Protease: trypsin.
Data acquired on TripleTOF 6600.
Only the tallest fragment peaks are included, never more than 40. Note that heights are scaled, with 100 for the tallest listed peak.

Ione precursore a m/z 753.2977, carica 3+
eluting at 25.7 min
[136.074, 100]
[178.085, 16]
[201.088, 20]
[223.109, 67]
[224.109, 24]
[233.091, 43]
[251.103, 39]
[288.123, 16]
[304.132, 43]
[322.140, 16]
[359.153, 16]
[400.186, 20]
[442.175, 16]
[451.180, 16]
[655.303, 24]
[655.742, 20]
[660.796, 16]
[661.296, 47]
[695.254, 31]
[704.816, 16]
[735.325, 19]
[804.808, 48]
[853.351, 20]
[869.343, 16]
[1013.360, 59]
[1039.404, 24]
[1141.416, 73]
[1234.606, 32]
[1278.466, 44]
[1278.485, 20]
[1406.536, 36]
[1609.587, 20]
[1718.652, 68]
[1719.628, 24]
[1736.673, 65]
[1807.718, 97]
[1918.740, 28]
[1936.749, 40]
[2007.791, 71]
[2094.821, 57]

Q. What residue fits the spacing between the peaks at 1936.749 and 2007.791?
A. Difference 71.042, in line with alanine (A) (residue mass 71.037).

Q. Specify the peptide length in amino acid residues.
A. It contains 18 residues.

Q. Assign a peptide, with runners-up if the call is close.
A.
#1 YSAEAQAMQHQC(cam)TC(cam)C(cam)QER (99%)

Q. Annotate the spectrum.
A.
136.074	immonium Y
201.088	int AE
223.109	a2
233.091	b2-H2O
251.103	b2
304.132	b3-H2O
322.140	b3
451.180	b4
695.254	y10-NH3++
804.808	y12++
1013.360	y7
1039.404	y17-NH3++
1141.416	y8
1278.485	y9
1406.536	y10
1718.652	y13-H2O
1736.673	y13
1807.718	y14
1918.740	y15-H2O
1936.749	y15
2007.791	y16
2094.821	y17